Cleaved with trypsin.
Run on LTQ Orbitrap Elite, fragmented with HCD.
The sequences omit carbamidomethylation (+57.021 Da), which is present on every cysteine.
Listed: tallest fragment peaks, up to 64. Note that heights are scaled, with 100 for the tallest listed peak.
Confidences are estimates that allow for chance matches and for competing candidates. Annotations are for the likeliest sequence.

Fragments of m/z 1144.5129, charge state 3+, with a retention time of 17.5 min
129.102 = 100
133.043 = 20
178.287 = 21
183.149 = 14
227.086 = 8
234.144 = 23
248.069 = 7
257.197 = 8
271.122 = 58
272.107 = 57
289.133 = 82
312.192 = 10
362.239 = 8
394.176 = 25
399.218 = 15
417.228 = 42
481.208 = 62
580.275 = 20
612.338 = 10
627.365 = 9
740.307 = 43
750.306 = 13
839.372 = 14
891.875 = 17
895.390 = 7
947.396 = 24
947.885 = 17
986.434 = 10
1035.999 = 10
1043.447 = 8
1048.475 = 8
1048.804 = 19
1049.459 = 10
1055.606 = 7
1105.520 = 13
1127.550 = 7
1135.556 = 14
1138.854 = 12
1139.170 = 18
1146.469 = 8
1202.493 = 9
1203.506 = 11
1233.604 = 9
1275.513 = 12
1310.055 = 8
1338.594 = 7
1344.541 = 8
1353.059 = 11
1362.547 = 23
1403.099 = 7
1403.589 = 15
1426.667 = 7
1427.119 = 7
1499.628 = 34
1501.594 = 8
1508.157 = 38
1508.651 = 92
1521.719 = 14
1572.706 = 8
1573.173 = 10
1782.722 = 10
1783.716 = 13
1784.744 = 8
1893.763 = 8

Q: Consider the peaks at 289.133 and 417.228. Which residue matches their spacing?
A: The distance between the peaks is 128.095, which fits the residue mass of lysine (K), 128.095.

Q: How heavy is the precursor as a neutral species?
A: 3430.517 Da, which is the difference m/z − 1.00728 multiplied by 3.

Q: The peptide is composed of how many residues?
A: 29 residues in total.

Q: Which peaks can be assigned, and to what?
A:
234.144	y2
394.176	y3
481.208	y4
580.275	y5
740.307	y6
839.372	y7
986.434	y8
1146.469	y9
1275.513	y10
1362.547	y11
750.306	y12(2+)
1782.722	y14
891.875	y14(2+)
1202.493	y19(2+)
1403.099	y24(2+)
1508.157	y26(2+)
1048.475	y27(3+)
289.133	b2
417.228	b3
627.365	b5
129.102	y1-H2O
1344.541	y11-H2O
1893.763	y15-NH3
947.396	y15-NH3(2+)
271.122	b2-H2O
272.107	b2-NH3
399.218	b3-H2O
133.043	a1
248.069	int. SC
257.197	int. KK
312.192	int. PIT
1048.804	y27(3+) isotope
1403.589	y24(2+) isotope
1508.651	y26(2+) isotope
1783.716	y14 isotope

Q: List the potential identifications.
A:
* CKKPITSGGVSYQDQPWHSECFVCVSCSK, 0.99